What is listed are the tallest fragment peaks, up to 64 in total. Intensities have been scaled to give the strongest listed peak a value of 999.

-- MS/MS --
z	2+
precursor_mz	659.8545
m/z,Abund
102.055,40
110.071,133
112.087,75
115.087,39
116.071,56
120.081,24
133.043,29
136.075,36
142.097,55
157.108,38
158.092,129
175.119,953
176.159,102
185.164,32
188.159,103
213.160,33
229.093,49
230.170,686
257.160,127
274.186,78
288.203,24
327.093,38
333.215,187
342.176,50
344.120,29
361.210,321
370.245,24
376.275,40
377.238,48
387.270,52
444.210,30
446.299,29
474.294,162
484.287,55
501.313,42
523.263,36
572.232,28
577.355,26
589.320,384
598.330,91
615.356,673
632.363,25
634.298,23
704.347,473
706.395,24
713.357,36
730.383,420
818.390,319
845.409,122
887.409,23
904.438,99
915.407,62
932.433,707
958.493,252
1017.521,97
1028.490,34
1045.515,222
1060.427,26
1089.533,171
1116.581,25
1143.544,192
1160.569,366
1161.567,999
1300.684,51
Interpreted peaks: {"y1": 175.119, "y2": 274.186, "y3": 387.270, "y4": 501.313, "y5": 615.356, "y6": 730.383, "y7": 845.409, "y8": 958.493, "b1": 361.210, "b2": 474.294, "b3": 589.320, "b4": 704.347, "b5": 818.390, "b6": 932.433, "b7": 1045.515, "y1-18": 157.108, "y1-17": 158.092, "y2-17": 257.160, "y3-17": 370.245, "y4-17": 484.287, "y5-17": 598.330, "y6-17": 713.357, "b6-17": 915.407, "b7-17": 1028.490, "a1": 333.215, "a2": 446.299, "a6": 904.438, "a7": 1017.521, "int(LV-28)": 185.164, "int(LV)": 213.160, "int(NN)": 229.093, "int(NNL)": 342.176, "int(DNN)": 344.120, "immonium R-17": 112.087, "cleaved tag": 230.170}
Top candidate: [TMT6plex]-MLDDNNLVR (99%)
Modified residues: a TMT 6/10/11-plex tag on the N-terminus; Elemental formula: C52[13C]4H96N15[15N]O18S; Theoretical neutral mass: 1317.6914 Da; Precursor error: +2.3 ppm; Backbone bonds with an ion: 8 of 8; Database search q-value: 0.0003; Protein: Cation-transporting P-type ATPase N-terminal domain-containing protein (NEMVEDRAFT_v1g166011, A7S3I0); Location: 418-426; Organism: Nematostella vectensis; Measured neutral mass: 1317.694 Da

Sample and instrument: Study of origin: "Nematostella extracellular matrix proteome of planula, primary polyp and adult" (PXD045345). The sample was sourced from Nematostella vectensis. Sample conditions: material: decellularized mesoglea (extracellular matrix). Protease used: trypsin. Spectrometer: Q Exactive.